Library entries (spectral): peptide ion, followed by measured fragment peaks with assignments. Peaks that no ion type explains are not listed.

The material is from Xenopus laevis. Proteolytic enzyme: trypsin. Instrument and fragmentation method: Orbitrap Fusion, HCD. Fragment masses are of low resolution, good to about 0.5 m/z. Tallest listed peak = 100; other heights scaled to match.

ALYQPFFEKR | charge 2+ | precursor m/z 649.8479
136.01 = 67% = imm Y
157.09 = 22% = a2 or y1-H2O
175.10 = 20% = y1
185.13 = 27% = b2
303.17 = 16% = y2
348.19 = 11% = b3
412.28 = 19% = y6²⁺
579.17 = 10% = y4
614.32 = 8% = y9²⁺
726.38 = 6% = y5
806.43 = 6% = y6-NH3
823.33 = 100% = y6
824.31 = 55% = y6 isotope
934.41 = 12% = y7-NH3
951.40 = 13% = y7
1106.61 = 3% = b9-H2O
1114.43 = 21% = y8
1115.45 = 12% = y8 isotope
Probability correct: 99%